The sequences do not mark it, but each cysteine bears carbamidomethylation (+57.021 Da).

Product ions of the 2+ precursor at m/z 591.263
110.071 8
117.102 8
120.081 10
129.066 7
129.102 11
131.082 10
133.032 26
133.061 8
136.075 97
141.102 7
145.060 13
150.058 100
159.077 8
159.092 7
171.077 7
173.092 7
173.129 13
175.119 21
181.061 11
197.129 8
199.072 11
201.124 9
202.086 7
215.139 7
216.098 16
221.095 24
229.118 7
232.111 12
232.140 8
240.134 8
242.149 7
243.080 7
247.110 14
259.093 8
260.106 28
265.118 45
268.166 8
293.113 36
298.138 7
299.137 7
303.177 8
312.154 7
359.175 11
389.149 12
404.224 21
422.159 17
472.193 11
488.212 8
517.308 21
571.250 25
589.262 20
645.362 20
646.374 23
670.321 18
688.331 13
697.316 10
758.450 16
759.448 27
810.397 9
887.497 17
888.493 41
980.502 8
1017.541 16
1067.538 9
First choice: VCVETVESGAM, firm, 99%
Mods: only the fixed ones
Monoisotopic mass: 1180.5104 Da
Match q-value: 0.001
Cleavage: one end was not made by the enzyme
Residues whose order the peaks leave open: V1-C2, E7-G9
Fragment assignments: [(150.058, "y1"), (260.106, "b2"), (571.250, "b5-18"), (221.095, "y2"), (589.262, "b5"), (670.321, "b6-18"), (216.098, "internal-SGA"), (688.331, "b6"), (389.149, "internal-CVE"), (232.111, "a2"), (359.175, "b3"), (488.212, "b4")]

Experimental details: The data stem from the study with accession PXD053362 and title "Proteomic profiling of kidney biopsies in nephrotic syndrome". organism=Homo sapiens. Sample details: material: laser-microdissected kidney biopsy tissue (FFPE); clinical group: idiopathic nephrotic syndrome. Proteolytic enzyme: trypsin. Note that the data were acquired on Orbitrap Exploris 480 with HCD fragmentation.